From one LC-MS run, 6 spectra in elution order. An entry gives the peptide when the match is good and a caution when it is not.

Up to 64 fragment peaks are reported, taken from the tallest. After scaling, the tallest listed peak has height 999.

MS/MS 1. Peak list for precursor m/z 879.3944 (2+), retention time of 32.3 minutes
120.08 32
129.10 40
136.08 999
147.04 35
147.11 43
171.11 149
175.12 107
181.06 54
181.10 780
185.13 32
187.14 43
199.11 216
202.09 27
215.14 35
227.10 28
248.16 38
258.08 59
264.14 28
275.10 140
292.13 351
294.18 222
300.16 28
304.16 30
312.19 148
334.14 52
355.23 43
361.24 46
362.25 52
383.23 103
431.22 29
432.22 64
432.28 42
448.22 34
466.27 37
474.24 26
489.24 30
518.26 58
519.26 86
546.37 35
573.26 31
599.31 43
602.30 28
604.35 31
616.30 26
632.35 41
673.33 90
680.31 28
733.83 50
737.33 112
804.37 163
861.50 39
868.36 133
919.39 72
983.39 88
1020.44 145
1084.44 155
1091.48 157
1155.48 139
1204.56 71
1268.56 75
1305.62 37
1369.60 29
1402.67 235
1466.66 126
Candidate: YQPTLATDMGTM(ox)QER
Confidence: 99%
Alternative assignments: none close
Identified fragments:
ion	m/z
y1	175.12
y2	304.16
y3	432.22
y5	680.31
y6	737.33
y7	868.36
y8	983.39
y9	1084.44
y10	1155.48
y11	1268.56
y12	1369.60
y13	1466.66
y13(2+)	733.83
b2	292.13
y5-64	616.30
y6-64	673.33
y7-64	804.37
y8-64	919.39
y9-64	1020.44
y10-64	1091.48
y11-64	1204.56
y12-64	1305.62
y13-64	1402.67
b2-17	275.10
a2	264.14
int PT-28	171.11
int PT-18	181.10
int LA	185.13
int TL-28	187.14
int PT	199.11
int TL	215.14
int PTL-18	294.18
int PTL	312.19
int PTLA	383.23
int PTLATD	599.31
Imm-Y	136.08

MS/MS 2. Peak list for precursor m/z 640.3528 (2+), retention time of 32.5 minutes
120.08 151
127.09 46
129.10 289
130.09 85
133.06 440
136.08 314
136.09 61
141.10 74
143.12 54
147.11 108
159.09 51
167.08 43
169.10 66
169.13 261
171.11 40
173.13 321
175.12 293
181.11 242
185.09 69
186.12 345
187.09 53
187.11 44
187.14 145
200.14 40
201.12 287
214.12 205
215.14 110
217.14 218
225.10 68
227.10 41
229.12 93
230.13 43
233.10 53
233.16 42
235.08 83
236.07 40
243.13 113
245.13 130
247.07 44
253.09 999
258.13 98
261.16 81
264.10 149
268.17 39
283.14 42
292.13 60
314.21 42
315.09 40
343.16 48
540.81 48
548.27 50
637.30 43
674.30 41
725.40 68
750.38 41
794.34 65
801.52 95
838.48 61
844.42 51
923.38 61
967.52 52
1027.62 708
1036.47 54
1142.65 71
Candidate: HDPETSVLILR
Confidence: 70%
Alternative assignments: none close
Identified fragments:
ion	m/z
y1	175.12
y7	801.52
y9	1027.62
y10	1142.65
b2	253.09
b2-18	235.08
a2	225.10

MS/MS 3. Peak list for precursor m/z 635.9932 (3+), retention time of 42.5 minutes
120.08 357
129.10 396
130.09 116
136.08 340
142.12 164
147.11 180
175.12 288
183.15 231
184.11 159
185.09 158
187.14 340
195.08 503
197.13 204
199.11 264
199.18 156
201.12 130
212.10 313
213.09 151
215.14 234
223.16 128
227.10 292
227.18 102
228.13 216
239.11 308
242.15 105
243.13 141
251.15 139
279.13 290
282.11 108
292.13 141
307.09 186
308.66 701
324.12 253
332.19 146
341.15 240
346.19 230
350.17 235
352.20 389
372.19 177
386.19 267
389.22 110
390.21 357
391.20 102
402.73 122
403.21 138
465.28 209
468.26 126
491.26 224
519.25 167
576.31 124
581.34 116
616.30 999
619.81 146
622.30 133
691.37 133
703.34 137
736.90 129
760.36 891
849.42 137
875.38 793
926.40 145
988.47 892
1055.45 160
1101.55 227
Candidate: NPELITHILDGSPENTR
Confidence: 99%
Alternative assignments: none close
Identified fragments:
ion	m/z
y1	175.12
y3	390.21
y4	519.25
y5	616.30
y5(2+)	308.66
y6	703.34
y7	760.36
y8	875.38
y9	988.47
y10	1101.55
y11(2+)	619.81
b2	212.10
b3	341.15
b7(2+)	403.21
b2-17	195.08
b3-17	324.12
a2	184.11
int SP	185.09
int IT-28	187.14
int IT-18	197.13
int PE-28	199.11
int LI-28	199.18
int IT	215.14
int HI-28	223.16
int PE	227.10
int LI	227.18
int TH	239.11
int EL	243.13
int HI	251.15
int ITH	352.20
int LITH	465.28

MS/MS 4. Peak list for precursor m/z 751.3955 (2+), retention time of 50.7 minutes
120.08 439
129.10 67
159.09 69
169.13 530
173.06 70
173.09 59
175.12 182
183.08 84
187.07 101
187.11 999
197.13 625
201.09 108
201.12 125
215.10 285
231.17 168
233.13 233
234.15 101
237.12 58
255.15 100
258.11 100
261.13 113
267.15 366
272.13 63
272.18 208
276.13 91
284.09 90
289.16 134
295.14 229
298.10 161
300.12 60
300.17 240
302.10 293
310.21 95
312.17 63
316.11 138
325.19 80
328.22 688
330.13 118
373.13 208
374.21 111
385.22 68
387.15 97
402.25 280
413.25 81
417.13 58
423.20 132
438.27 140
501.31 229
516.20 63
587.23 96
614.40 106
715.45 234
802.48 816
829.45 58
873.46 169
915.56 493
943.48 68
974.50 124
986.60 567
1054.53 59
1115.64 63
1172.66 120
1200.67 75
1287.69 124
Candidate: DVDGEALSTLVLNR
Confidence: 99%
Alternative assignments: none close
Identified fragments:
ion	m/z
y1	175.12
y2	289.16
y3	402.25
y4	501.31
y5	614.40
y6	715.45
y7	802.48
y8	915.56
y9	986.60
y10	1115.64
y11	1172.66
y12	1287.69
b2	215.10
b3	330.13
b4	387.15
b5	516.20
b6	587.23
y2-17	272.13
y3-17	385.22
a2	187.11
int DG	173.06
int EA-28	173.09
int EA-18	183.08
int GE	187.07
int EA	201.09
int LS	201.12
int GEA	258.11
int DGE-18	284.09
int DGE	302.10
int DGEA	373.13

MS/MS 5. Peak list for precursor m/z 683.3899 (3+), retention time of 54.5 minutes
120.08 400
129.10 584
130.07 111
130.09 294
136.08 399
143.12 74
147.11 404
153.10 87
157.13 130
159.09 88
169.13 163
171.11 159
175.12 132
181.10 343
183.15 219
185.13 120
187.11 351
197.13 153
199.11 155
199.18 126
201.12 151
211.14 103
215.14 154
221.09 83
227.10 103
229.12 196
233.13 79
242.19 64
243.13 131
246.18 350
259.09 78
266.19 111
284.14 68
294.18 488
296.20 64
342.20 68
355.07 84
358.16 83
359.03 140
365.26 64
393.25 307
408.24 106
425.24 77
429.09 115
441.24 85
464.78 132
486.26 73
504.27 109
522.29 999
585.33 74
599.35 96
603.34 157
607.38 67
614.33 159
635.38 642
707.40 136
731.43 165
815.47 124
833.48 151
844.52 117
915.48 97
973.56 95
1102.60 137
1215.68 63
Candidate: (+26)-PGIVELPTLEELKVEEVK
Confidence: 90%
Alternative assignments: none close
Identified fragments:
ion	m/z
y1	147.11
y2	246.18
y4	504.27
y5	603.34
y6	731.43
y7	844.52
y8	973.56
y9	1102.60
y10	1215.68
y12(2+)	707.40
b2	181.10
b3	294.18
b4	393.25
b5	522.29
b6	635.38
b8	833.48
y1-18	129.10
y1-17	130.09
y4-18	486.26
y5-18	585.33
y10-18(2+)	599.35
b8-18	815.47
a2	153.10
a3	266.19
a4	365.26
a6	607.38
int GI-28	143.12
int GI	171.11
int LP-28	183.15
int TL-18	197.13
int PT	199.11
int VE-28	201.12
int LP	211.14
int TL	215.14
int VE	229.12
int LK	242.19
int EL	243.13
int EE	259.09
int IVE	342.20
int VEE	358.16
int ELPT	441.24

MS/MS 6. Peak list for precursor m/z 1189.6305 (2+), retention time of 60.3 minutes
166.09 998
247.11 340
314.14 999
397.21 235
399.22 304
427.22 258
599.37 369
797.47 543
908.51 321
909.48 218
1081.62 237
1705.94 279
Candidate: VM(ox)PTDLPGLEDLGVQPTPLELK
Confidence: 60%
Alternative assignments: none close
Identified fragments:
ion	m/z
y5	599.37
y7	797.47
y10	1081.62
y16	1705.94
b2	247.11
y8-17	908.51
int PTD	314.14
int PGLE	397.21
int PTDL	427.22

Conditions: Organism of origin: Mus musculus. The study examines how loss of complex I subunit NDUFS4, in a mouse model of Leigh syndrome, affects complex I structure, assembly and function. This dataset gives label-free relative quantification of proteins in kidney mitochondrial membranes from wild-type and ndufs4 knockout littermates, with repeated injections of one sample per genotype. Sample details: material: kidney mitochondrial membranes; genotype: wild type; health: healthy; time: age 4-5 weeks. Digestion enzyme: trypsin. Run on Q Exactive HF, fragmented with HCD.